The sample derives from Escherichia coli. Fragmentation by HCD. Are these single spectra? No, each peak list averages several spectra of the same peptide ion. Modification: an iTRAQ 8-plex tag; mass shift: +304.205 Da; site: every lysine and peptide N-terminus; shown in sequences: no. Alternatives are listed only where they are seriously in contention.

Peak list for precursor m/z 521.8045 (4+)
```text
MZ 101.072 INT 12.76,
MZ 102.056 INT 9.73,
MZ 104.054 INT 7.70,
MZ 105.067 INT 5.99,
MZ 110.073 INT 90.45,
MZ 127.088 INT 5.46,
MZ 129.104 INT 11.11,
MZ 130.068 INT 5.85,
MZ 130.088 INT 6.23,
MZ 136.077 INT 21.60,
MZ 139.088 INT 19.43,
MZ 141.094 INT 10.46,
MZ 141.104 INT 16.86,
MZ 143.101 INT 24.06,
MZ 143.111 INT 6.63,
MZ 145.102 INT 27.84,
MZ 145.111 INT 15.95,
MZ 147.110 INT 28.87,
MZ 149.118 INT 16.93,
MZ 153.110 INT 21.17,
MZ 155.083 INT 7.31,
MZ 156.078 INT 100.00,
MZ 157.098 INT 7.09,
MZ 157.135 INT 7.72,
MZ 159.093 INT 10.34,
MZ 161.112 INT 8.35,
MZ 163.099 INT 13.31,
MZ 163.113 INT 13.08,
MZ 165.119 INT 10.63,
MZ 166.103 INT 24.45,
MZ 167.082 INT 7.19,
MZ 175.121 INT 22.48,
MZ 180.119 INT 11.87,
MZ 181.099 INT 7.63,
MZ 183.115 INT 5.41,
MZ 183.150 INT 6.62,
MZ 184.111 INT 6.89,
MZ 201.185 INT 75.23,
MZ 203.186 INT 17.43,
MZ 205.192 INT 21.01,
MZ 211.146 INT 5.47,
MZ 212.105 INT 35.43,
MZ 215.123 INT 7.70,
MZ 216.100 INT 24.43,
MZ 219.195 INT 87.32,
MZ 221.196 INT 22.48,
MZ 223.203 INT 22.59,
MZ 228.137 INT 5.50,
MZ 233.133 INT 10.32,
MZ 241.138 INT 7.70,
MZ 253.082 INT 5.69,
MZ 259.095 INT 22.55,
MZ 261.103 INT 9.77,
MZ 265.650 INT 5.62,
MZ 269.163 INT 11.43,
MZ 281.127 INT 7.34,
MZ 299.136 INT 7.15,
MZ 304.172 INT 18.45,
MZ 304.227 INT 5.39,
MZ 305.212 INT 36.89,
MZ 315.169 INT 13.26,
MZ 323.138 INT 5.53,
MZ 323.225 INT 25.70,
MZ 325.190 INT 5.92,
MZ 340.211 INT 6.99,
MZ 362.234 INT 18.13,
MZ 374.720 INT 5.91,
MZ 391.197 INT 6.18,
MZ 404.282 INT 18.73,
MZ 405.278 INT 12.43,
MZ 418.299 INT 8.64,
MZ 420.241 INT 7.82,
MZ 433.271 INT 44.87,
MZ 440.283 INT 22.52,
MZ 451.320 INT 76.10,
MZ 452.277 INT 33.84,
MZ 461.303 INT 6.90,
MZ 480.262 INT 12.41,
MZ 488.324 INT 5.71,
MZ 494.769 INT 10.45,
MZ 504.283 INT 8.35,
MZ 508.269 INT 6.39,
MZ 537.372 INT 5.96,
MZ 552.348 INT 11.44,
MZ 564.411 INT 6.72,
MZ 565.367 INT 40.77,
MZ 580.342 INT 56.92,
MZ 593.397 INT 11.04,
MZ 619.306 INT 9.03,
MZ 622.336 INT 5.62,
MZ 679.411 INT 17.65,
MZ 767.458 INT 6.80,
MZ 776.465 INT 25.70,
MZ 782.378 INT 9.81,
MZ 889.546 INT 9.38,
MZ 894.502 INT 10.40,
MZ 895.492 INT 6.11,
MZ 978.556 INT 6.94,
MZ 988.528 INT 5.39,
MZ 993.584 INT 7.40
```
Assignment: GAFVSQVLPNSSAAK
Assignment confidence: confident, 99%
Modified residues: only the fixed ones; Formula: C79[13C]14H154N24[15N]2O27; Intensity explained: 19%; From protein: Periplasmic serine endoprotease DegP (degP, P0C0V0); Residues: 313-327; Protein's organism: Escherichia coli; Order not shown by the fragments: S5-Q6, V7-L8, P9-N10
Fragment annotation: 101.072: immonium Q | 305.212: whole tag | 362.234: b1 | 405.278: a2 | 433.271: b2 | 451.320: y1 | 552.348: a3 | 580.342: b3 | 593.397: y3 | 679.411: b4 | 767.458: y5 | 894.502: b6 | 895.492: b6 isotope | 978.556: y7